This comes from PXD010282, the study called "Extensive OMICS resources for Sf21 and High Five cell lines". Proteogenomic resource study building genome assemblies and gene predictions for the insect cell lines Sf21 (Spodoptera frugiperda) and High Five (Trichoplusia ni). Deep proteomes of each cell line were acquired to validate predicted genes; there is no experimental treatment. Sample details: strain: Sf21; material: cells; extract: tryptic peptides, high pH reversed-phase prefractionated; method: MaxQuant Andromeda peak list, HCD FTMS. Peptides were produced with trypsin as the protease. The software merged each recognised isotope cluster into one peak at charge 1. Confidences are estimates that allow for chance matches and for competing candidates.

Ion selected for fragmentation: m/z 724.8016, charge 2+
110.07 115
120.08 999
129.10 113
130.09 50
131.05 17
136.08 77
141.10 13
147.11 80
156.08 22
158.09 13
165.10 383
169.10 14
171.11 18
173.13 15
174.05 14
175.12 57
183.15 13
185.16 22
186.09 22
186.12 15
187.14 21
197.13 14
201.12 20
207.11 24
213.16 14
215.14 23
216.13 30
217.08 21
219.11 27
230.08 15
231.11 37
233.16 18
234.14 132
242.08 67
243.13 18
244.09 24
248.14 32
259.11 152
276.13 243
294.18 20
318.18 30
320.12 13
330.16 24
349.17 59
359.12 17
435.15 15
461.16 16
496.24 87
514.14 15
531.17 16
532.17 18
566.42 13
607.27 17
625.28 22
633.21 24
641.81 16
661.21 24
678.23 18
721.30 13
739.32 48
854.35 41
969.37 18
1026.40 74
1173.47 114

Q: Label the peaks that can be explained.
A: immonium F (120.08); y1-H2O (129.10); y1-NH3 (130.09); y1 (147.11); y2-H2O (216.13); int DN (230.08); y2 (234.14); int NE (244.09); a2 (248.14); b2-NH3 (259.11); b2 (276.13); int FGD (320.12); y3 (349.17); int DNE (359.12); int FGDD (435.15); y4 (496.24); y5-H2O (607.27); y5 (625.28); y6 (739.32); y7 (854.35); y9 (1026.40); y10 (1173.47)

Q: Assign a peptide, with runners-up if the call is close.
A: FQFGDDNEFDSK
Match confidence: 99%
Could also be: none

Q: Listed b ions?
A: b2.